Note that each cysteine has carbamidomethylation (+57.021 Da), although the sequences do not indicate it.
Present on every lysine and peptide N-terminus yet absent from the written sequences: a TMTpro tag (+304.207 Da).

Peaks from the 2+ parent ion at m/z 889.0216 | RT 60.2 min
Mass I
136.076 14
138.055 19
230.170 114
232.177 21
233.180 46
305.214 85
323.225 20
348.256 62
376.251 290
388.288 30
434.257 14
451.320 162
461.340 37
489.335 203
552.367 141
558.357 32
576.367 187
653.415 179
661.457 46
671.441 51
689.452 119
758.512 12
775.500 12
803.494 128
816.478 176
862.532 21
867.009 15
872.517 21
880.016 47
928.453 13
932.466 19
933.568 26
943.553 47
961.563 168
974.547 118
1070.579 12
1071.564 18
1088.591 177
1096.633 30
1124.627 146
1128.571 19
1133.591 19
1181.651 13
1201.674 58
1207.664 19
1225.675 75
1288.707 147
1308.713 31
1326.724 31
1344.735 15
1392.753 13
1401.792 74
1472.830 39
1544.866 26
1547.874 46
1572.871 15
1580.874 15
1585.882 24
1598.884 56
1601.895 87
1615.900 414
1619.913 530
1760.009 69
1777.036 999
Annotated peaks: y1 at 451.320 | y2 at 552.367 | y3 at 653.415 | y4 at 816.478 | y6 at 974.547 | y7 at 1088.591 | y8 at 1201.674 | y9 at 1288.707 | y10 at 1401.792 | b1 at 376.251 | b2 at 489.335 | b3 at 576.367 | b4 at 689.452 | b5 at 803.494 | b7 at 961.563 | b8 at 1124.627 | b9 at 1225.675 | b10 at 1326.724 | y7-H2O at 1070.579 | y7-NH3 at 1071.564 | b3-H2O at 558.357 | b4-H2O at 671.441 | b6-H2O at 872.517 | b7-H2O at 943.553 | b9-H2O at 1207.664 | b10-H2O at 1308.713 | a1 at 348.256 | a2 at 461.340 | a4 at 661.457 | a5 at 775.500 | a7 at 933.568 | a8 at 1096.633 | parent-H2O(2+) at 880.016 | parent at 1777.036 | imm Y at 136.076 | cleaved tag at 305.214
Best hit: AISINSAYTTK (prob. 99%)
Modifications: only the fixed ones | Calculated monoisotopic mass: 1776.0278 Da | Backbone bonds with an ion: 9 of 10 | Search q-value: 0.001 | From protein: Plasma membrane calcium-transporting ATPase 3 (Atp2b3, Q64568) | Residues: 515-525 | Species: Rattus norvegicus | Measured neutral mass: 1776.029 Da | Order not shown by the fragments: S6-A7

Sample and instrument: Species: Rattus norvegicus. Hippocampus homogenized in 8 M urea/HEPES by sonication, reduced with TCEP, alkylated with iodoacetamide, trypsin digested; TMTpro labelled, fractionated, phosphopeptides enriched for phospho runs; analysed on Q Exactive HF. Experimental condition: material: hippocampus; time: young adult (8 weeks old at start); tmt mix: ethanol gavage and water gavage rats; fraction: 14. Proteins were digested with trypsin. Spectrometer: Q Exactive HF.